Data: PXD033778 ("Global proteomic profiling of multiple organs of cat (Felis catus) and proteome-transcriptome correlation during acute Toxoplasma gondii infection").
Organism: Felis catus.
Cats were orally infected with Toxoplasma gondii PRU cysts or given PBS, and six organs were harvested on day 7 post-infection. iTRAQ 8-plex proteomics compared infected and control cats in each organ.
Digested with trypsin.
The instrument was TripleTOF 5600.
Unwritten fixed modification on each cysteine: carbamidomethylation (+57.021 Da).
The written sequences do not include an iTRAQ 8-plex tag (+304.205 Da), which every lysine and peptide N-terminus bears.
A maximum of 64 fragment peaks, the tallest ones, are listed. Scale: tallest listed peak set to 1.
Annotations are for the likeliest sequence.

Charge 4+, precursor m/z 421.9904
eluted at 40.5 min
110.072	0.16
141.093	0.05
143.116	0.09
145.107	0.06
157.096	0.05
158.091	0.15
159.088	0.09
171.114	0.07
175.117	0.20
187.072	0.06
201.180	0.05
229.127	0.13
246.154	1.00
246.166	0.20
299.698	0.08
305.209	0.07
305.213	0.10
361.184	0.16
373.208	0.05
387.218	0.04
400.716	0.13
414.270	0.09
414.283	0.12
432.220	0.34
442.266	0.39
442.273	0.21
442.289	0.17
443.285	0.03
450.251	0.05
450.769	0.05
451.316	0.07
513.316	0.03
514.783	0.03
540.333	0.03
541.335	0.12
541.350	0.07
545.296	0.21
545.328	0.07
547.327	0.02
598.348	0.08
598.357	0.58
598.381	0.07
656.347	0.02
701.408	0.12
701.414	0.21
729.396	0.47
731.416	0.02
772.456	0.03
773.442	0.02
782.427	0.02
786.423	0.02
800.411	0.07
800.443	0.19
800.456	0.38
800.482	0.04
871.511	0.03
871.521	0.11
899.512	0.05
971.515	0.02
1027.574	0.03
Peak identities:
immonium H	110.072
int. VG	157.096
y1-17	158.091
y1	175.117
int. AD	187.072
y2-17	229.127
y2	246.154
tag ion	305.209
y3	361.184
b5^2+	400.716
a1	414.270
y4	432.220
b1	442.273
b6^2+	450.251
b2	541.335
y5	545.296
b3	598.357
b4	729.396
b5-18	782.427
b5	800.443
a6	871.511
b6	899.512
b8	1027.574
Shortlist:
  HVGMAVAGLLADAR (99%)
Chemical formula: C66[13C]7H125N22[15N]O20S
Monoisotopic mass: 1683.9397 Da
Mass error: -4.3 ppm
Share of listed intensity explained: 58%
Backbone bonds with an ion: 12 of 13
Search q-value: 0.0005
Order not shown by the fragments: A7-G8